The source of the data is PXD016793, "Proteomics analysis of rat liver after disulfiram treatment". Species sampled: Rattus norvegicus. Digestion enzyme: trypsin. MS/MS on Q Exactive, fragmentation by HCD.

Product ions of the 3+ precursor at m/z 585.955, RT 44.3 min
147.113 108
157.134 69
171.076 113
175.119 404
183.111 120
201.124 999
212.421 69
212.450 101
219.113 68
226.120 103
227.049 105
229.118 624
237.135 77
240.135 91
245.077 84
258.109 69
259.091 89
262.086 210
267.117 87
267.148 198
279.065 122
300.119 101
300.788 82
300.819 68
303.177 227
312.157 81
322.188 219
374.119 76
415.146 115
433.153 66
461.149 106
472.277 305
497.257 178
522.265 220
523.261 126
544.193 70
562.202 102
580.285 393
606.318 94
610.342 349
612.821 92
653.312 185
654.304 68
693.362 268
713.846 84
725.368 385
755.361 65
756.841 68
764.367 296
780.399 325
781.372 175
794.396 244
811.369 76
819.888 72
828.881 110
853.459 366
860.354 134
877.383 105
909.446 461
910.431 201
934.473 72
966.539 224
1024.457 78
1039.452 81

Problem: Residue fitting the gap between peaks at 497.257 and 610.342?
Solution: They sit 113.085 apart, and that matches leucine or isoleucine (L/I) (residue mass 113.084).

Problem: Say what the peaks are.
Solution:
175.119 y1
303.177 y2
497.257 y3
610.342 y4
725.368 y5
853.459 y6
966.539 y7
612.821 y9²⁺
713.846 y11²⁺
764.367 y12²⁺
828.881 y13²⁺
229.118 b2
755.361 y12-H2O²⁺
819.888 y13-H2O²⁺
312.157 b3-H2O
201.124 a2
580.285 precursor-NH3³⁺
245.077 internal DE
259.091 internal EE
374.119 internal DEE
433.153 internal ETSD
461.149 internal SDEE

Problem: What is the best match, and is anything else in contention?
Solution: {"VETSDEEIKDLH(+57.02)QR": "90%"}

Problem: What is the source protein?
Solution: Epoxide hydrolase 1 (Ephx1, P07687), residues 53 to 66 (shared; other genes: 1).